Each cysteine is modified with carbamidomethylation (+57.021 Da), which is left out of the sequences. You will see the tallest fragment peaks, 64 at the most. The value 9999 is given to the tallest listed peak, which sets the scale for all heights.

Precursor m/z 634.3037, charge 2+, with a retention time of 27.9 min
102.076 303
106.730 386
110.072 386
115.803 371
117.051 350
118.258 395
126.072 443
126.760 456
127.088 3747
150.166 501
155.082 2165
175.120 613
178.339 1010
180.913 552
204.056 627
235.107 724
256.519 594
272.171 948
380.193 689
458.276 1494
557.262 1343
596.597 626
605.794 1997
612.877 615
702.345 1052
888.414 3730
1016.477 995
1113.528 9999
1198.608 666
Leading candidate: GPPQGEEDSVPR
Estimated confidence: 0.99
Not ruled out: nothing close
Calculated monoisotopic mass: 1266.5840 Da
Mass error: +6.9 ppm
Intensity explained: 76%
Backbone bonds with an ion: 8 of 11
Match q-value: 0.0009
Source protein: DNA-dependent protein kinase catalytic subunit (PRKDC, P78527)
Taxon: Homo sapiens
Neutral mass: 1266.593 Da
Specificity: one end was not made by the enzyme
Order not shown by the fragments: G5-E6, E7-D8, S9-V10
Fragment matches:
175.120: y1
272.171: y2
458.276: y4
702.345: y6
888.414: y8
1016.477: y9
1113.528: y10
557.262: y10^2
605.794: y11^2
155.082: b2
380.193: b4
127.088: a2

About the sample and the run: The sample is from Homo sapiens. Peptides were generated by digestion with trypsin. Instrument = Orbitrap Fusion Lumos; fragmentation = HCD.